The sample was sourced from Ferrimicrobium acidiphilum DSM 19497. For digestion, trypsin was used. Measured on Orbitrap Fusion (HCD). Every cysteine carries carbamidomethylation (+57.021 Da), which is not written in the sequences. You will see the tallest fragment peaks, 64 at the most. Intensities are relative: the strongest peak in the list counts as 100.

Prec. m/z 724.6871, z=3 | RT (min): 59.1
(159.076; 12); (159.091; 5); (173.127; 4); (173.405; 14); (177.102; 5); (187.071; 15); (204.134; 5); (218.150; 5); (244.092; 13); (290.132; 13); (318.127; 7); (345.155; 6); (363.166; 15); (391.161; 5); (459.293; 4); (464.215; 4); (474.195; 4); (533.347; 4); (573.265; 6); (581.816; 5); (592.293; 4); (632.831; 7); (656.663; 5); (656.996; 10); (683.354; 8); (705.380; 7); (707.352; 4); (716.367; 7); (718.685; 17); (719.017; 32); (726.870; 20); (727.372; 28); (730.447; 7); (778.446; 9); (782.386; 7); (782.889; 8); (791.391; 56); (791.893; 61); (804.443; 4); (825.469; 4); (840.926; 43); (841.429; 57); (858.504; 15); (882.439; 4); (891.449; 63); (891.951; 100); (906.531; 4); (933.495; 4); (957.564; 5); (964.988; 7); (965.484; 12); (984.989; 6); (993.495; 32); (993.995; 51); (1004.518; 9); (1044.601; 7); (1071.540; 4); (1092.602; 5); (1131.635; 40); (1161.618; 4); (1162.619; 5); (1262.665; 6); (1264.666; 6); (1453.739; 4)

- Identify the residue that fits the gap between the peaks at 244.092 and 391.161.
  Taking the difference yields 147.069, in agreement with phenylalanine (F), residue mass 147.068.

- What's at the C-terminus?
  It is lysine (K).

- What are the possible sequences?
  GEGFTVESTGDADKGYVLQAK
Reliability: firm, 99%
Other candidates: none close

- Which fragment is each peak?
  891.951  y17++ iso1
891.449  y17++
791.893  y15++ iso1
841.429  y16++ iso1
791.391  y15++
993.995  y19++ iso1
840.926  y16++
993.495  y19++
719.017  precursor-NH3+++
727.372  y14++ iso1
726.870  y14++
718.685  precursor-H2O+++
363.166  a4
187.071  b2
244.092  b3
159.076  a2
965.484  y18++ iso1
778.446  y7
782.889  y15-H2O++ iso1
683.354  y13++
782.386  y15-H2O++
964.988  y18++
632.831  y12++
573.265  b6-H2O
984.989  y19-NH3++
1092.602  y10
391.161  b4
218.150  y2
474.195  b5-H2O
459.293  y4
882.439  y17-H2O++
464.215  DKGY internal
Likely interfering peptide: WMSSVQAQTILGK [z=2] - y2 204.134, b2 318.127, y7 730.447, y8 858.504, y10 1044.601, y11 1131.635